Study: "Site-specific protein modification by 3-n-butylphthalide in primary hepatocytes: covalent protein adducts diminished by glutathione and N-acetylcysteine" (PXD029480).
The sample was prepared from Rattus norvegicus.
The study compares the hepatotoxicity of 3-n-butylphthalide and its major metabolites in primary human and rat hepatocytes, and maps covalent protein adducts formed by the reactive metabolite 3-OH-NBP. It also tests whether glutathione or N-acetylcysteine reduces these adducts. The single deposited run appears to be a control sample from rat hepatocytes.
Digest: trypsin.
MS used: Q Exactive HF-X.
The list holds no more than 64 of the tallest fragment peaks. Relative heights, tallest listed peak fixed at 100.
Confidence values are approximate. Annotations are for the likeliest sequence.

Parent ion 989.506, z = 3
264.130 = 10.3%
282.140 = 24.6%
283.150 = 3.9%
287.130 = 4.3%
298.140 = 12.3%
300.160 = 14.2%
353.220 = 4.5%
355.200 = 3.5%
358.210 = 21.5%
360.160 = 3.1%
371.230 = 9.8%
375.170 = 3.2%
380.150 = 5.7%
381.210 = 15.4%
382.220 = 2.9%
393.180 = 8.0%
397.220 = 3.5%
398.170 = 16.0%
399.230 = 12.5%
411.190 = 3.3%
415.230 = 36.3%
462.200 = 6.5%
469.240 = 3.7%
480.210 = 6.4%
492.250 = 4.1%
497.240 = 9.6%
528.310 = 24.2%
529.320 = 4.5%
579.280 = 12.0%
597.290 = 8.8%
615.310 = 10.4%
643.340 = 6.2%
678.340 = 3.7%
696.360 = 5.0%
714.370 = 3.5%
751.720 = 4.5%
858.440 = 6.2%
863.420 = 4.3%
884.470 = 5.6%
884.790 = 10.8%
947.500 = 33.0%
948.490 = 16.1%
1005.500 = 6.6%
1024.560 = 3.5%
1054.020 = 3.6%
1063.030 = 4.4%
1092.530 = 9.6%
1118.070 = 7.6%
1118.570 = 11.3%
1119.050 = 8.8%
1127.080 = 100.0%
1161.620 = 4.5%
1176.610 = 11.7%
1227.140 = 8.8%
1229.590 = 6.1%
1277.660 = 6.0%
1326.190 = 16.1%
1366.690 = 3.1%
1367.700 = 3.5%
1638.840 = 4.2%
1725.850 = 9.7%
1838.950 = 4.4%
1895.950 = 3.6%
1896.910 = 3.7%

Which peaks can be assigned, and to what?
y_22²⁺ at 1127.080; y_5 at 415.230; y_19²⁺ at 947.500; y_6 at 528.310; y_4 at 358.210; y_26²⁺ at 1326.190; b_3-H2O at 298.140; y_23²⁺ at 1176.610; y_22-NH3²⁺ at 1118.570; b_6 at 615.310; y_11 at 1092.530; b_6-H2O at 597.290; y_24²⁺ at 1227.140; y_22-H2O²⁺ at 1118.070; y_10 at 1005.500; y_9 at 858.440; y_7 at 643.340; y_12 at 1229.590; y_25²⁺ at 1277.660; b_7-H2O at 696.360; b_16 at 1638.840; b_7 at 714.370

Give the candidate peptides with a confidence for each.
VSEPTTVPFDVRPGGVVHSFSQDIGPGGK
Certainty: almost certain

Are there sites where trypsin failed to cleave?
None.

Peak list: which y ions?
y4, y5, y6, y7, y9, y10, y11, y12, y19, y22, y23, y24, y25 and y26.

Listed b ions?
b6, b7 and b16.